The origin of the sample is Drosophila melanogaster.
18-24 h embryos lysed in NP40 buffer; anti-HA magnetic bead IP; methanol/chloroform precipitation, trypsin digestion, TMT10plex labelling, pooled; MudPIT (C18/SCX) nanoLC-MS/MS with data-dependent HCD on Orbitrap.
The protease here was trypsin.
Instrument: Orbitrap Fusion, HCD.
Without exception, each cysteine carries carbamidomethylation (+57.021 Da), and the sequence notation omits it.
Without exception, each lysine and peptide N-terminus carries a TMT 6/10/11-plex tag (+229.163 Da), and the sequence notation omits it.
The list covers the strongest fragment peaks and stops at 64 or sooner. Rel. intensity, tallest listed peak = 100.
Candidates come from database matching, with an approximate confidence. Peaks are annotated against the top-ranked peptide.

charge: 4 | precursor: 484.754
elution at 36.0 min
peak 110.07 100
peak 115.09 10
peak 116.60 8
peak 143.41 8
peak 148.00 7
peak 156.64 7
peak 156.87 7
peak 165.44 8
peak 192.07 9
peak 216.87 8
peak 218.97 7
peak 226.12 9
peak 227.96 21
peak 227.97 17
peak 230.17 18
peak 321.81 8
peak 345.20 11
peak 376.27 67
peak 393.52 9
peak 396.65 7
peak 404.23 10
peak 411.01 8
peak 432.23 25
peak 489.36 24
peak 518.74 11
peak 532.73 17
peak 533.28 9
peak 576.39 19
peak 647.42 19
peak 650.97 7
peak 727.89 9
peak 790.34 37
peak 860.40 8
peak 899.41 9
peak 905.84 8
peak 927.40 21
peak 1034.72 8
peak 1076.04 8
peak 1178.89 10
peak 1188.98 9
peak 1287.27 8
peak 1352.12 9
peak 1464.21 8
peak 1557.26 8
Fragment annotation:
376.27	y(1) +K
489.36	y(2) +L
576.39	y(3) +S
647.42	y(4) +A
345.20	b(1) +D
432.23	b(2) +S
790.34	b(6)
927.40	b(7) +H
532.73	b(8)++ +H
404.23	a(2)
533.28	a(3)
899.41	a(7)
226.12	PQ internal
110.07	imm H
230.17	intact tag
Putative peptide: DSEGGDHHPQASLK (99%)
Formula: C76[13C]8H132N22[15N]2O28
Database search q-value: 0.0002
Species: Drosophila melanogaster
Precursor neutral mass: 1934.987 Da
Stretches of unproven order: E3-D6, P9-Q10